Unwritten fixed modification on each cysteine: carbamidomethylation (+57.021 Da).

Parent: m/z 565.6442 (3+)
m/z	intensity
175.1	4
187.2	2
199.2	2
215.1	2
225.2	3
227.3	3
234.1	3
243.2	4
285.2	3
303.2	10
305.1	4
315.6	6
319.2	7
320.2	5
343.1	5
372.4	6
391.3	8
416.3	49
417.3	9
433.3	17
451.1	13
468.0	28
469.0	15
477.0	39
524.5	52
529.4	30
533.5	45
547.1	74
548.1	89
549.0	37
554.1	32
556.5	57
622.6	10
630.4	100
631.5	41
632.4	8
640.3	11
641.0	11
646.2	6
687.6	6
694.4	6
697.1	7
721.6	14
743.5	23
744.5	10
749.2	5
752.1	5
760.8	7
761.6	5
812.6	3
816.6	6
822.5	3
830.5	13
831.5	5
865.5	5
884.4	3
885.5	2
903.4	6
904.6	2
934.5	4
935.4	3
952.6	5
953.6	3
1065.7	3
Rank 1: VLHEGSNQSITLIQR
Conf.: high
Modified residues: none
Elemental formula: C72H123N23O24
Theoretical neutral mass: 1693.9111 Da
Precursor error: -0.2 ppm
Intensity explained: 53%
Cleavages seen: 7 of 14
Ion assignments:
- y1, 175.1
- y2-H2O, 285.2
- y2, 303.2
- y6(2+), 372.4
- y3, 416.3
- y3 M+1, 417.3
- b8(2+), 433.3
- b9-H2O(2+), 468.0
- b9(2+), 477.0
- b10-H2O(2+), 524.5
- y4, 529.4
- b10(2+), 533.5
- y5, 630.4
- y5 M+1, 631.5
- b12(2+), 640.3
- b13(2+), 697.1
- y6, 743.5
- y6 M+1, 744.5
- b14(2+), 760.8
- y7-H2O, 812.6
- y7, 830.5
- y7 M+1, 831.5
- b8, 865.5
- b9-H2O, 934.5
- b9, 952.6
- b9 M+1, 953.6
- b10, 1065.7

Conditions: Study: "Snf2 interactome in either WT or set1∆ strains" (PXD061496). The material is from Saccharomyces cerevisiae. Recorded for this sample: material: Snf2-GFP affinity purification; extract: GFP nanobody pull-down, in-gel trypsin digest. The proteins had been digested by trypsin. Measurements were performed with Orbitrap Fusion as the instrument. MS2 resolution: low (0.5 m/z tolerance).